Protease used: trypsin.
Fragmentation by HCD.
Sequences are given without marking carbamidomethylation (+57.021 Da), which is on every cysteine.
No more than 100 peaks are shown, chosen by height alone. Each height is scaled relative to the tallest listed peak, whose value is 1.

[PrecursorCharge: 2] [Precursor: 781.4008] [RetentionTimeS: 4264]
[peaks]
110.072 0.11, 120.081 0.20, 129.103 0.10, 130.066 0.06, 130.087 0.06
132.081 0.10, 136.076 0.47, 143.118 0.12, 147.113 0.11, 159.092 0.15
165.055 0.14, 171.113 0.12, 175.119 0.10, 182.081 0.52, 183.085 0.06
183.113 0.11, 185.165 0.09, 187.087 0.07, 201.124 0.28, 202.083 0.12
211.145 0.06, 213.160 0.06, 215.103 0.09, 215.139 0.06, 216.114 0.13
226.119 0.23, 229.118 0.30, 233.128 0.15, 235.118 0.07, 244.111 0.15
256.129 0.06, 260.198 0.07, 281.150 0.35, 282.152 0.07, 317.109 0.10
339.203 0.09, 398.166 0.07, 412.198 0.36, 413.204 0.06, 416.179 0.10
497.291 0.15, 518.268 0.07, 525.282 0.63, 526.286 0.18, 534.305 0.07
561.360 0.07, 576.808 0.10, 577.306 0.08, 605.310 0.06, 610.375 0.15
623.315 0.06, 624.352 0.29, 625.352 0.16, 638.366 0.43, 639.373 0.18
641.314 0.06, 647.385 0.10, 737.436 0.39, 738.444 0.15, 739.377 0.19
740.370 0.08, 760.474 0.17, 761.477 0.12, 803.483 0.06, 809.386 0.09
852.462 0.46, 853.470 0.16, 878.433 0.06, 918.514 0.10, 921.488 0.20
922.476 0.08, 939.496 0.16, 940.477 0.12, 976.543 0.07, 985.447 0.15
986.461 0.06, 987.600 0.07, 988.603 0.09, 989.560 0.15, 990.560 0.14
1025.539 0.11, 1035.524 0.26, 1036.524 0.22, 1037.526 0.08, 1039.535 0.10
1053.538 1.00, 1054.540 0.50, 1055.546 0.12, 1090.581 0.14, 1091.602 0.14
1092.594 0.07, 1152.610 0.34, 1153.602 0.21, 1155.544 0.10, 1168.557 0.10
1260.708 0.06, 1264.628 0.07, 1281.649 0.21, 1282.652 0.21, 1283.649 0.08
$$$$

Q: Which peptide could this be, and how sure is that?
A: IPQWIVDSNVEVY [confident, 98%]

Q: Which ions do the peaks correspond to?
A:
1053.54 b9
525.28 b4
182.08 y1
1054.54 b9 M+1
136.08 immonium Y
852.46 b7
638.37 b5
737.44 b6
412.20 internal-PQW
281.15 y2
1152.61 b10
229.12 internal-VE
624.35 internal-PQWIV
201.12 internal-VE-CO
1035.52 b9-H2O
226.12 internal-PQ
1036.52 b9-H2O M+1
1281.65 b11
1282.65 b11 M+1
921.49 b8-H2O
739.38 internal-PQWIVD
526.29 b4 M+1
639.37 b5 M+1
939.50 b8
625.35 internal-PQWIV M+1
853.47 b7 M+1
738.44 b6 M+1
497.29 a4
159.09 immonium W
610.38 a5
1055.55 b9 M+2
202.08 internal-SN
1025.54 a9
416.18 internal-VDSN
317.11 internal-DSN
339.20 b3
185.17 internal-IV-CO
215.10 internal-VD
1283.65 b11 M+2
922.48 b8-NH3
1037.53 b9-H2O M+2
282.15 y2 M+1
1264.63 b11-NH3
211.15 b2
213.16 internal-IV
413.20 internal-PQW M+1
183.09 y1 M+1

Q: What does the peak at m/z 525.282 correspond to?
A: The signal at m/z 525.282 is annotated b4: the first 4 residues (IPQW), charge 1+.

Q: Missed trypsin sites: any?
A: No missed cleavages.

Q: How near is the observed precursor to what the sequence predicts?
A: +3.0 ppm, based on a calculated m/z of 781.3985.